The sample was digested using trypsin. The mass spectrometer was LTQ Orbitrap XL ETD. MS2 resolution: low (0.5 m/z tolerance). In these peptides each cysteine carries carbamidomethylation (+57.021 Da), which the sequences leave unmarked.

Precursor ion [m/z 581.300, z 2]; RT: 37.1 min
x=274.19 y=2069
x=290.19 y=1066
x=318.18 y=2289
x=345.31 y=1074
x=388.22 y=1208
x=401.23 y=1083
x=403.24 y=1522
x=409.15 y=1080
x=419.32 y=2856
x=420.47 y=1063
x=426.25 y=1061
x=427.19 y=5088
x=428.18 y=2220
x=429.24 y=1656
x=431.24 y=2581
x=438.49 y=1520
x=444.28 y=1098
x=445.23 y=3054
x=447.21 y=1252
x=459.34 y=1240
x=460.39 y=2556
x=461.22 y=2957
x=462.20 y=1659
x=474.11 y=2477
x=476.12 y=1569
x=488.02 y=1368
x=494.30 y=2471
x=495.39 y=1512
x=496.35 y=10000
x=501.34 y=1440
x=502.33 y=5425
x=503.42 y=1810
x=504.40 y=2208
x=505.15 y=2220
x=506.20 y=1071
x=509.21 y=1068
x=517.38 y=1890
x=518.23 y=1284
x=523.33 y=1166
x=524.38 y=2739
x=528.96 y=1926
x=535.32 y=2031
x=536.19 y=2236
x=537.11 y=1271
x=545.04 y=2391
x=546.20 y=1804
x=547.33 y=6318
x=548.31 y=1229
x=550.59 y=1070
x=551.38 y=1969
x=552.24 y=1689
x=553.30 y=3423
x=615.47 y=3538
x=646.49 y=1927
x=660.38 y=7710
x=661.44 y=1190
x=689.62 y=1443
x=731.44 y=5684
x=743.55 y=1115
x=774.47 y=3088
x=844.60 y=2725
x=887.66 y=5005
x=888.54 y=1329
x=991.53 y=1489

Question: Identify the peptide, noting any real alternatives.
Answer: AVM[Oxidation]LALQEDR - 0.99

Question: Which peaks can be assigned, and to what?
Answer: y8(2+) 496.35, y5 660.38, y4 547.33, y6 731.44, b5 502.33, b6 615.47, y3 419.32, y7 844.60, b4 431.24, b3 318.18, b5 isotope 503.42, a4 403.24, y8 991.53, y4 isotope 548.31, y5 isotope 661.44, b7 743.55, y3-H2O 401.23, y2 or a3 290.19, y3 isotope 420.47

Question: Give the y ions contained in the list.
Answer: y3, y4, y5, y6, y7 and y8.

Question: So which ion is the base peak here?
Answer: The peak at m/z 496.35 is y8(2+): the last 8 residues (MLALQEDR), charge 2+.

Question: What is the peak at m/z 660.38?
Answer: Peak m/z 660.38 -> y5: the last 5 residues (LQEDR), charge 1+.